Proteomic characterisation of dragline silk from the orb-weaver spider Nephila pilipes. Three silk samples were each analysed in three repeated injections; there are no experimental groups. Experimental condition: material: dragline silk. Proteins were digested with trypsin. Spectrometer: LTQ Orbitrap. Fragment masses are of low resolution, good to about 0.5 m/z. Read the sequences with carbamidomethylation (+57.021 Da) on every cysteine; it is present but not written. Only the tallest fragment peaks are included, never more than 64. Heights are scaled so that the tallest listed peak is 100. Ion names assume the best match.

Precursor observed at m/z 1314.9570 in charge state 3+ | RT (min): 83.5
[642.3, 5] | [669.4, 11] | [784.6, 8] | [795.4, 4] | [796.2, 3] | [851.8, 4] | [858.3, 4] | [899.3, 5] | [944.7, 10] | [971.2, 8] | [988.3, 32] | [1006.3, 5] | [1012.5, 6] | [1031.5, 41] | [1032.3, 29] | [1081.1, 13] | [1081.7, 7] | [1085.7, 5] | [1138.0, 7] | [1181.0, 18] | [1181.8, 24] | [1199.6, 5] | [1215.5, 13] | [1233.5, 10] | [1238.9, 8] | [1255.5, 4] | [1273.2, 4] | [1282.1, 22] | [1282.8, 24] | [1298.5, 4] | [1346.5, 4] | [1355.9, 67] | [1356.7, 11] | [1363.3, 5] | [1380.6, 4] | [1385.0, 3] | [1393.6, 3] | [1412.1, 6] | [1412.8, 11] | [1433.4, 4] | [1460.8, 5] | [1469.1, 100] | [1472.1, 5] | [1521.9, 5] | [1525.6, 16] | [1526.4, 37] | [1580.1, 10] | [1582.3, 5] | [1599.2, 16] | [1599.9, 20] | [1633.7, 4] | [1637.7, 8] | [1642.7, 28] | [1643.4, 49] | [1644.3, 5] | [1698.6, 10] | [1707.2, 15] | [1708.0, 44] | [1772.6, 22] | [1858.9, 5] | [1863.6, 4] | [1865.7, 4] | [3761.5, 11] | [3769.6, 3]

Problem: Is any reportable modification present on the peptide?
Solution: No reportable modification.

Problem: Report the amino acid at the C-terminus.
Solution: The residue is arginine (R).

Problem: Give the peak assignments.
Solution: 669.4 (y5+) | 899.3 (y7+ +DD) | 1012.5 (y8+ +I) | 1433.4 (y11+ +EEY) | 795.4 (y12++ +R) | 851.8 (y13++ +I) | 944.7 (y15++ +GQ) | 1031.5 (y17++ +SS) | 1081.1 (y18++ +V) | 1138.0 (y19++ +L) | 1181.0 (y20++ +S) | 1238.9 (y21++ +D) | 1282.1 (y22++ +S) | 1355.9 (y23++ +F) | 1412.1 (y24++ +I) | 1469.1 (y25++ +N) | 1525.6 (y26++ +I) | 1599.2 (y27++ +F) | 1642.7 (y28++ +S) | 1707.2 (y29++ +E) | 1772.6 (y30++ +M) | 1858.9 (y32++ +GN) | 1006.3 (b10+) | 1233.5 (b12+ +NI) | 1380.6 (b13+ +F) | 1255.5 (b24++) | 1385.0 (b26++ +EE) | 1580.1 (b29++ +YID) | 1637.7 (b30++ +D) | 1273.2 (y22-H2O++) | 1633.7 (y28-H2O++) | 1698.6 (y29-H2O++) | 642.3 (b7-NH3+) | 1215.5 (b12-H2O+) | 988.3 (y16++ or b10-H2O+)

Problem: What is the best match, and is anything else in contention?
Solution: GGLGNMESFINIFSDSLVSSGQIREEYIDDVYTMR (firm, 99%)

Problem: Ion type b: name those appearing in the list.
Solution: b10, b12, b13, b24, b26, b29 and b30.